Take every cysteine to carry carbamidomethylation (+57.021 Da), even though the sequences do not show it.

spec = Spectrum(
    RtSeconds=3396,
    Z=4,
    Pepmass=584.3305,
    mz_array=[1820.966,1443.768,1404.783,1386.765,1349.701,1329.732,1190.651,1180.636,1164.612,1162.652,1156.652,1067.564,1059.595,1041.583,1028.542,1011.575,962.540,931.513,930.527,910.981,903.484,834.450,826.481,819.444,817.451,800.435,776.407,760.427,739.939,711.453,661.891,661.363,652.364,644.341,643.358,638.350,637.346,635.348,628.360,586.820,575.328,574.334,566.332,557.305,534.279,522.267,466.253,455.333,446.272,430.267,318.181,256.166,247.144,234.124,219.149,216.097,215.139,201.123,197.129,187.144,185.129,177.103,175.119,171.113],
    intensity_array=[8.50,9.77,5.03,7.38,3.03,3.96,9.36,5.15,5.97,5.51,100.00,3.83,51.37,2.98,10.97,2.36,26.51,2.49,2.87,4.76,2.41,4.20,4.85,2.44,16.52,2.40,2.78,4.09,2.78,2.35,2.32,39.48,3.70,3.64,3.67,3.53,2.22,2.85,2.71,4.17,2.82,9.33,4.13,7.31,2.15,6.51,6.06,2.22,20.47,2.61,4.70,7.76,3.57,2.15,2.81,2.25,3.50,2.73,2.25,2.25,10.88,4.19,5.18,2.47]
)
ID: KVQTKFEESLITLGVSQGTIR
Certainty: good, 90%
Also possible: none
PTMs: none | Calculated mass: 2333.2955 Da | Bond coverage: 9 of 20 | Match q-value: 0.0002 | Protein match: Protein transport protein BOS1 (CAALFM_C102510WA, Q5AIB3) | Residues: 191-211 | Taxon: Candida albicans | Measured neutral mass: 2333.293 Da | Residues whose order the peaks leave open: K1-L10, G18-I20
Annotation: y1 = 175.119 | y4 = 446.272 | y5-NH3 = 557.305 | y5 = 574.334 | b10-H2O²⁺ = 586.820 | y6-H2O = 643.358 | y6-NH3 = 644.341 | b11²⁺ = 652.364 | y6 = 661.363 | y7 = 760.427 | y8-NH3 = 800.435 | y8 = 817.451 | y9 = 930.527 | a10 = 1162.652 | b10 = 1190.651 | b12-H2O = 1386.765 | b12 = 1404.783

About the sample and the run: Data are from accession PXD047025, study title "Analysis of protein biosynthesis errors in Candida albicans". Source organism: Candida albicans. Sample conditions: strain: T0; genotype: wild type; material: cells; medium: YPD; time: exponential phase (OD 1.0-1.5). For digestion, trypsin was used. Mass spectrometer used: Q Exactive.